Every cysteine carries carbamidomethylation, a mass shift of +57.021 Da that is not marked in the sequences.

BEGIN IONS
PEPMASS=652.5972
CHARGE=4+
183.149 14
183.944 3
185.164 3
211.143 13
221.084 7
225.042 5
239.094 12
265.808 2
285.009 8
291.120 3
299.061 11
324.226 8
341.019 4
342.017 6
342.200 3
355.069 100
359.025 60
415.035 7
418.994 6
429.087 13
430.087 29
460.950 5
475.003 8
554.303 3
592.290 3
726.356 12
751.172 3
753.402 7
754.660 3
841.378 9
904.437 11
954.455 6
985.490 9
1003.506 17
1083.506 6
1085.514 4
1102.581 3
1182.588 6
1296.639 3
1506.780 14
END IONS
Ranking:
#1 NNPKCIYLVHGENLPAEELRIK	tentative, 60%
Fragment matches: 753.402 -> y13 2+, 985.490 -> b8-H2O, 1003.506 -> b8, 1102.581 -> b9, 1296.639 -> b11

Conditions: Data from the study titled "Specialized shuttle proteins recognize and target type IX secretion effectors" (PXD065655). The sample was obtained from Flavobacterium johnsoniae. Sample conditions: strain: CJ1827 (streptomycin-resistant derivative of ATCC 17061); material: cell lysate; medium: Casitone Yeast Extract (CYE); extract: anti-GFP co-immunoprecipitation after DSSO cross-linking. Proteolysis: trypsin. For these measurements the instrument was Q Exactive Plus. Note that fragments of known charge are reported as if singly charged.